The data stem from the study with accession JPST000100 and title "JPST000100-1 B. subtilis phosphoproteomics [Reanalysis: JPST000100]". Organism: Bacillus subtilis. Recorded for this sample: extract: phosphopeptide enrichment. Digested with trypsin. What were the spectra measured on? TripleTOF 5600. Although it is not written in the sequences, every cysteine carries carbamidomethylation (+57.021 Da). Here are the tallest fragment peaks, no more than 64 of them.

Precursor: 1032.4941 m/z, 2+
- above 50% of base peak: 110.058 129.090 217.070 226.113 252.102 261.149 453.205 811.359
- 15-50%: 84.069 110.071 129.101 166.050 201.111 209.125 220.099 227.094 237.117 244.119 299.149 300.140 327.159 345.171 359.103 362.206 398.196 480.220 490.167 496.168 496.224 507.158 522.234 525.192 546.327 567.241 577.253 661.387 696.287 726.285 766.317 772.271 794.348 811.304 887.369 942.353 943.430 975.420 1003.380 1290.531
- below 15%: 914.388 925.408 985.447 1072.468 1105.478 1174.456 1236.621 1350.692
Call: SEVHNEDMYNAIDLATNK
How sure: good
Mods: none; Explained intensity: 25%; Bond coverage: 9 of 17; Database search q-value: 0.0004; Order not fixed by the main ion series: S1-H4, Y9-A11, I12-D13, L14-A15, N17-K18
Peak labels: 261.149: y2; 362.206: y3; 546.327: y5; 453.205: b4; 567.241: b5; 696.287: b6; 811.304: b7; 942.353: b8; 1290.531: b11; 129.101: y1-H2O; 345.171: y3-NH3; 110.071: imm(H)